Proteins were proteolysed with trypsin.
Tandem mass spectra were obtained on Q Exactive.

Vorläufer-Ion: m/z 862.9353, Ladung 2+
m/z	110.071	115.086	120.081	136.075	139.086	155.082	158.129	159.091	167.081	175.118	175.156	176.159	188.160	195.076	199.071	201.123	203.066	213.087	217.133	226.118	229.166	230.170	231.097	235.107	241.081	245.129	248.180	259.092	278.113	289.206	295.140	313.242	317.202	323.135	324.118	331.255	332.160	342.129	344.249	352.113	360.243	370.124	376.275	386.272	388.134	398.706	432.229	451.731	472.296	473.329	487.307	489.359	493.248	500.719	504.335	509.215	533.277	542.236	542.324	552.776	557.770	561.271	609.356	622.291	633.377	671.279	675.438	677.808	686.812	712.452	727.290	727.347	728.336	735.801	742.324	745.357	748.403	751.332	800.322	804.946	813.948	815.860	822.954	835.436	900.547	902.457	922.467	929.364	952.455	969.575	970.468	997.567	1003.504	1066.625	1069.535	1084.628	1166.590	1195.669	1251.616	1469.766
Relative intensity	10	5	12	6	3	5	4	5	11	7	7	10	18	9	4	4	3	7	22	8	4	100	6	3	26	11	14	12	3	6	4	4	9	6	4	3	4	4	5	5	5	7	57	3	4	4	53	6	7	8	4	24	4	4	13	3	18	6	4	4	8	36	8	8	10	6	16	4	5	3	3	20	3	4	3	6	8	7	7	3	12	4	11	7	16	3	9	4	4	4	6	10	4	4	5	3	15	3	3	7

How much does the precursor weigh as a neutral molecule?
That works out to 1723.856 Da: (m/z − 1.00728) × 2.

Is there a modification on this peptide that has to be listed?
The answer is yes: a TMT 6/10/11-plex tag on the N-terminus, phosphorylation on S5 and a TMT 6/10/11-plex tag on K10.

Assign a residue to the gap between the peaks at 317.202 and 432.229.
Peak-to-peak difference 115.027; matches aspartate (D), residue mass 115.027.

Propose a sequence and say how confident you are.
[TMT6plex]-SDEPS[Phospho]PQWLK[TMT6plex]
Est. probability: 99%

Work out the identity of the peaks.
ion	m/z
y1 +K[TMT6plex]	376.275
y2 +L	489.359
y3 +W	675.438
y5 +PQ	900.547
b1 +[TMT6plex]-S	317.202
b2 +D	432.229
b3 +E	561.271
y6-H3PO4	969.575
y7-H3PO4	1066.625
y8-H3PO4	1195.669
b5-H3PO4	727.347
b7-H3PO4	952.455
b9-H3PO4	1251.616
a1	289.206
a3	533.277
parent-H3PO4^2	813.948
int(DEP-H2O)	324.118
int(DEP)	342.129
imm(W)	159.091
intact tag	230.170

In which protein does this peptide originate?
Uncharacterized protein KIAA1671 (KIAA1671, Q9BY89), residues 1782 to 1791.